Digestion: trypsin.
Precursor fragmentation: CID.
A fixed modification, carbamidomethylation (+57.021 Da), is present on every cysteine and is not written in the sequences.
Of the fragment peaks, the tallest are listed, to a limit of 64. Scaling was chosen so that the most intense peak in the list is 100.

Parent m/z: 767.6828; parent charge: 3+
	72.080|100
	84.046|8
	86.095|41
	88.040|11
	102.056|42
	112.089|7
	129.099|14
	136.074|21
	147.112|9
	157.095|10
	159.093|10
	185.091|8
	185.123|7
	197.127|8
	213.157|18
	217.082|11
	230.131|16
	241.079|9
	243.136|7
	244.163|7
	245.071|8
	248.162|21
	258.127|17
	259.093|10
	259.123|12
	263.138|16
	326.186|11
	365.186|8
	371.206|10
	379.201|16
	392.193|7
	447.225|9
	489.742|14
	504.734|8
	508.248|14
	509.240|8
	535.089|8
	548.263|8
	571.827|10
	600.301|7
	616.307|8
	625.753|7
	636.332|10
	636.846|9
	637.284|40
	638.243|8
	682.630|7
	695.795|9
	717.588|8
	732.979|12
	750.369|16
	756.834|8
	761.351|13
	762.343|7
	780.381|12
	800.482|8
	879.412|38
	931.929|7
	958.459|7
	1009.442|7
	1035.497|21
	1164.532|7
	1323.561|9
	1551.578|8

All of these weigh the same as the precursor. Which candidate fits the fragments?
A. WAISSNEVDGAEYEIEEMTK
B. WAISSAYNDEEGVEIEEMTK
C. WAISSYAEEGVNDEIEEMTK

B
Matching b and y ions: 9 for A, 14 for B and 9 for C.

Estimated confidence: 99%
Assigned peaks:
* 72.08 = immonium V
* 102.06 = immonium E
* 86.10 = immonium L/I
* 637.28 = y5
* 879.41 = y7
* 1035.50 = y9
* 136.07 = immonium Y
* 248.16 = y2
* 258.13 = b2
* 379.20 = y3
* 750.37 = y6
* 230.13 = a2
* 489.74 = y8 2+
* 508.25 = y4
* 761.35 = b7-H2O
* 88.04 = immonium D
* 259.09 = int EE
* 371.21 = b3
* 157.10 = int GV
* 159.09 = immonium W
* 241.08 = int EE-H2O
* 147.11 = y1
* 695.80 = y12-H2O 2+
* 1323.56 = b12
* 509.24 = y9-H2O 2+
* 616.31 = b6
* 1164.53 = y10